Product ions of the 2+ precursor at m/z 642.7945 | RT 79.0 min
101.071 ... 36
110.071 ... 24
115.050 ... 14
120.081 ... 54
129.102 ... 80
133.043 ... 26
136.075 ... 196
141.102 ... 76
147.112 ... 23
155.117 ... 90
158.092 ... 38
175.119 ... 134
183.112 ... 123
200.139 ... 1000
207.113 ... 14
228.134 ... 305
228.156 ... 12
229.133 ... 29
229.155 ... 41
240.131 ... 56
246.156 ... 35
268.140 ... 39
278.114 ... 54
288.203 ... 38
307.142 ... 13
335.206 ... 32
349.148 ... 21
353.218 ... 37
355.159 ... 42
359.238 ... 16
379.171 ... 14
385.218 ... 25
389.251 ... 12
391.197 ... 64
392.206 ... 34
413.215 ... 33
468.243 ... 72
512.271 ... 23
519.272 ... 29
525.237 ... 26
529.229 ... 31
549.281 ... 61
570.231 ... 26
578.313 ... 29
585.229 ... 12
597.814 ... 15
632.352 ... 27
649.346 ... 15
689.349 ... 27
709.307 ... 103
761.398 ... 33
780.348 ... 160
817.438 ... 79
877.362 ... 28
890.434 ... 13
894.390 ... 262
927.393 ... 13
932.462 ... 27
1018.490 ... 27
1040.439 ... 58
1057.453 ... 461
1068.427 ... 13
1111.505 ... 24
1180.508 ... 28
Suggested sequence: NIYNAC[Carbamidomethyl]C[Carbamidomethyl]TLR (0.99)
Modified residues: carbamidomethylation on C6 and carbamidomethylation on C7
Molecular formula: C52H85N17O17S2
Calculated monoisotopic mass: 1283.5751 Da
Precursor error: -0.5 ppm
Matched intensity: 66%
Precursor neutral mass: 1283.574 Da
Stretches of unproven order: N1-I2
Fragment annotation: 133.04 is imm C(cam), 136.08 is imm Y, 158.09 is y1-NH3, 175.12 is y1, 200.14 is a2, 228.13 is b2, 278.11 is YN internal, 288.20 is y2, 349.15 is YNA internal, 355.16 is y5²⁺, 389.25 is y3, 391.20 is b3, 529.23 is y8²⁺, 549.28 is y4, 709.31 is y5, 780.35 is y6, 877.36 is y7-NH3, 894.39 is y7, 1057.45 is y8

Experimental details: Source organism: Homo sapiens. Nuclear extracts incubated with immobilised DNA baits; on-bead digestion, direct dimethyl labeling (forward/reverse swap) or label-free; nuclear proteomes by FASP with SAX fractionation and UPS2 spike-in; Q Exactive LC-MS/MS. Recorded for this sample: strain: K562; treatment: none (nuclear proteome); extract: nuclear extract, FASP digest; method: label-free, UPS2 spike-in. Ion dissociation was performed by HCD.